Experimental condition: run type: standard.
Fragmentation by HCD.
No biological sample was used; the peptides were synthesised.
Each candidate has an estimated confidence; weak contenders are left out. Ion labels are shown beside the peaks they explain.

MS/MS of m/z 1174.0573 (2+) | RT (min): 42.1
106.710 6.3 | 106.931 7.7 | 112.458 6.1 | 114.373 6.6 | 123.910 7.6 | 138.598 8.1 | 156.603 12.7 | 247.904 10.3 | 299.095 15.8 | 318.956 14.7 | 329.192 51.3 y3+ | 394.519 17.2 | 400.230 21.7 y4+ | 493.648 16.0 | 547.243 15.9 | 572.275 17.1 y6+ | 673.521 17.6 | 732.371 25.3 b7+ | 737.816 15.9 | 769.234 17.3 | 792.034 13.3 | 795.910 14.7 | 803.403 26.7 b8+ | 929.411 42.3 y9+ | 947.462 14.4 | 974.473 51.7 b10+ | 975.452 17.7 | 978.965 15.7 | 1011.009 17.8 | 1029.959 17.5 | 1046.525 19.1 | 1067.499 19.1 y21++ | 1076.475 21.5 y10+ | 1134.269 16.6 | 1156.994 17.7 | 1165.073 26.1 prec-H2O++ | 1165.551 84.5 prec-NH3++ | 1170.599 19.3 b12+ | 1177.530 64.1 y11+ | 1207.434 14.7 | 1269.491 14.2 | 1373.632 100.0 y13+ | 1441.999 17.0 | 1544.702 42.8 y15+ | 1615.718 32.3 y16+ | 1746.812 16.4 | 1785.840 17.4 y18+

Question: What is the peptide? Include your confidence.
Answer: NVNFSGIAGNPVTFNENGDAPGR [secure, 99%]

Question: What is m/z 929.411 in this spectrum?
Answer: The signal at m/z 929.411 is annotated y9+: the last 9 residues (NENGDAPGR), charge 1+.

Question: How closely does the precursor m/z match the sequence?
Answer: +0.5 ppm, based on a calculated m/z of 1174.0567.

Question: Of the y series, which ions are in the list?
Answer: y3, y4, y6, y9, y10, y11, y13, y15, y16, y18 and y21.